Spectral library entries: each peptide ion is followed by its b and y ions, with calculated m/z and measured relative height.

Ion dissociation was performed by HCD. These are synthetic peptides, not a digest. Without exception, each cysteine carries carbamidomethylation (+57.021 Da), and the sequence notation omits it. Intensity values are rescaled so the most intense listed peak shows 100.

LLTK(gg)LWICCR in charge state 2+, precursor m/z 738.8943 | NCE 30
175.119  5 "y1" | 227.175  18 "b2" | 328.223  4 "b3" | 335.150  6 "y2" |
495.180  42 "y3" | 570.361  11 "b4" | 575.286  8 "y7^2" | 608.264  42 "y4" |
625.810  40 "y8^2" | 682.352  8 "y9^2" | 683.445  13 "b5" | 794.344  100 "y5" |
869.524  10 "b6" | 907.428  80 "y6" | 982.608  5 "b7" | 1149.566  17 "y7" |
1250.613  33 "y8"

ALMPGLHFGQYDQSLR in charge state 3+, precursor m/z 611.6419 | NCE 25
185.128  19 "b2" | 316.169  3 "b3" | 375.235  1 "y3" | 503.294  4 "y4" |
618.321  2 "y5" | 625.799  3 "y10^2" | 682.341  1 "y11^2" | 710.852  3 "y12^2" |
759.378  100 "y13^2" | 781.384  2 "y6" | 824.899  30 "y14^2" | 966.464  3 "y8" |
1113.532  3 "y9"

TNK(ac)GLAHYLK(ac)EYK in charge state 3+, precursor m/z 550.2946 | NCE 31
147.113  14 "y1" | 216.098  16 "b2" | 310.176  38 "y2" | 382.706  4 "b7^2" |
386.203  11 "b3" | 439.219  8 "y3" | 443.225  3 "b4" | 511.769  31 "y7^2" |
547.287  25 "y8^2" | 603.830  13 "y9^2" | 605.833  1 "b10^2" | 609.324  21 "y4" |
627.346  3 "b6" | 632.340  91 "y10^2" | 717.393  100 "y11^2" | 722.408  42 "y5" |
764.405  3 "b7" | 774.414  38 "y12^2" | 885.472  42 "y6" | 1022.531  21 "y7" |
1040.552  1 "b9" | 1093.568  13 "y8" | 1206.652  3 "y9" | 1263.673  7 "y10"

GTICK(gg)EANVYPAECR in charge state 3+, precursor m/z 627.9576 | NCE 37
159.076  2 "b2" | 175.119  7 "y1" | 316.645  11 "y5^2" | 335.150  15 "y2" |
432.191  2 "b4" | 464.192  7 "y3" | 535.229  15 "y4" | 632.282  100 "y5" |
674.329  2 "b5" | 795.345  20 "y6" | 803.372  2 "b6" | 874.409  3 "b7" |
894.414  4 "y7" | 988.452  2 "b8" | 1008.457  2 "y8" | 1079.494  1 "y9" |
1087.520  2 "b9" | 1208.536  2 "y10"

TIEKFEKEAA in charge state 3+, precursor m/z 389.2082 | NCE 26
161.092  14 "y2" | 215.139  31 "b2" | 290.135  1 "y3" | 347.674  2 "y6^2" |
411.721  34 "y7^2" | 418.230  21 "y4" | 438.745  2 "b7^2" | 476.243  100 "y8^2" |
532.785  69 "y9^2" | 538.785  2 "b9^2" | 547.272  15 "y5" | 619.345  1 "b5" |
694.341  41 "y6" | 822.436  13 "y7" | 951.478  2 "y8"

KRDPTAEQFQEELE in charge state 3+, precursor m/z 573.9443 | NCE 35
148.060  100 "y1" | 261.145  39 "y2" | 285.203  4 "b2" | 399.709  5 "b7^2" |
400.230  16 "b3" | 463.738  30 "b8^2" | 537.272  25 "b9^2" | 598.331  2 "b5" |
601.302  27 "b10^2" | 665.823  41 "b11^2" | 669.368  7 "b6" | 730.344  37 "b12^2" |
786.886  4 "b13^2" | 798.410  16 "b7" | 926.469  15 "b8" | 1073.537  9 "b9" |
1201.596  2 "b10"

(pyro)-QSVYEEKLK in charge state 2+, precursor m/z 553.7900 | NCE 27
147.113  49 "y1" | 199.071  5 "b2" | 260.197  26 "y2" | 298.140  14 "b3" |
388.292  34 "y3" | 405.224  100 "y6^2" | 454.758  29 "y7^2" | 461.203  32 "b4" |
498.274  7 "y8^2" | 517.334  73 "y4" | 590.246  17 "b5" | 646.377  98 "y5" |
719.288  6 "b6" | 809.440  75 "y6" | 847.383  2 "b7" | 908.509  3 "y7" |
960.467  20 "b8"

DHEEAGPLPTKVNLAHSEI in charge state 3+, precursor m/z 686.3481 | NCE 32
132.102  6 "y1" | 253.093  100 "b2" | 320.122  2 "b6^2" | 348.177  6 "y3" |
368.648  17 "b7^2" | 382.136  37 "b3" | 485.235  25 "y4" | 505.785  9 "y9^2" |
511.178  23 "b4" | 556.273  10 "y5" | 582.215  29 "b5" | 604.835  38 "y11^2" |
637.822  5 "b12^2" | 639.237  86 "b6" | 669.357  6 "y6" | 694.844  7 "b13^2" |
709.904  4 "y13^2" | 736.290  8 "b7" | 738.414  9 "y14^2" | 751.386  9 "b14^2" |
773.933  12 "y15^2" | 783.400  15 "y7" | 786.904  14 "b15^2" | 838.454  12 "y16^2" |
849.374  53 "b8" | 855.434  4 "b16^2" | 882.468  16 "y8" | 898.950  2 "b17^2" |
902.976  20 "y17^2" | 946.427  2 "b9" | 963.471  2 "b18^2" | 1010.563  9 "y9" |
1047.474  5 "b10" | 1111.611  8 "y10" | 1208.663  22 "y11"

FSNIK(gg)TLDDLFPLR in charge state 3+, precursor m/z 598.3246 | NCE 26
175.119  5 "y1" | 193.132  9 "y3^2" | 235.108  16 "b2" | 266.666  11 "y4^2" |
288.203  2 "y2" | 323.208  1 "y5^2" | 349.151  15 "b3" | 352.690  1 "b5^2" |
385.256  100 "y3" | 403.214  2 "b6^2" | 438.235  1 "y7^2" | 459.756  3 "b7^2" |
462.235  14 "b4" | 494.777  2 "y8^2" | 517.269  6 "b8^2" | 532.324  84 "y4" |
545.301  2 "y9^2" | 574.783  12 "b9^2" | 631.325  5 "b10^2" | 645.408  18 "y5" |
666.370  23 "y10^2" | 704.373  9 "b5" | 704.859  1 "b11^2" | 722.912  7 "y11^2" |
760.435  20 "y6" | 779.933  12 "y12^2" | 805.420  8 "b6" | 823.449  8 "y13^2" |
875.462  35 "y7" | 918.504  3 "b7" | 988.546  5 "y8" | 1033.531  2 "b8" |
1089.594  6 "y9" | 1148.558  7 "b9" | 1261.642  6 "b10" | 1331.732  1 "y10"